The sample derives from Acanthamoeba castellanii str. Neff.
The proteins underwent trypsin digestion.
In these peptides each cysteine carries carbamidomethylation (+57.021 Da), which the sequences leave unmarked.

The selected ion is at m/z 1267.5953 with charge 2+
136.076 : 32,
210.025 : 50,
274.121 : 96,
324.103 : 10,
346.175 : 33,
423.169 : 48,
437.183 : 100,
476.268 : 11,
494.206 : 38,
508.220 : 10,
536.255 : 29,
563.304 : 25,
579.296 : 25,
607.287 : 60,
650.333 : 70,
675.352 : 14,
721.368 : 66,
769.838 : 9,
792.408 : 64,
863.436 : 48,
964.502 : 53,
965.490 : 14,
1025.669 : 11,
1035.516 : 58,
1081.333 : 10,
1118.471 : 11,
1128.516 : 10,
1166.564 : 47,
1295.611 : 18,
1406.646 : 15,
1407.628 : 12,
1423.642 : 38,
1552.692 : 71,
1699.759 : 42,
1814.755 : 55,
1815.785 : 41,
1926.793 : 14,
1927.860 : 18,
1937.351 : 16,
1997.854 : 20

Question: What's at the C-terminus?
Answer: It is lysine (K).

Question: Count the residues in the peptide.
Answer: The peptide has 23 residues.

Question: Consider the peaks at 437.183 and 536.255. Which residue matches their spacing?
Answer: The distance between the peaks is 99.072, which fits the residue mass of valine (V), 99.068.

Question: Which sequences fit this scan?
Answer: LCYVALDFEQEMATAAASSSLEK, 0.99

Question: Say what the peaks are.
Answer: {"imm Y": 136.076, "b(2)": 274.121, "internal CYV": 423.169, "b(3)": 437.183, "y(4)": 476.268, "internal CYVA": 494.206, "b(4)": 536.255, "y(5)": 563.304, "a(5)": 579.296, "b(5)": 607.287, "y(6)": 650.333, "y(7)": 721.368, "y(8)": 792.408, "y(9)": 863.436, "y(10)": 964.502, "y(11)": 1035.516, "y(12)": 1166.564, "y(13)": 1295.611, "y(14)-NH3": 1406.646, "y(14)": 1423.642, "y(15)": 1552.692, "y(16)": 1699.759, "y(18)": 1927.860}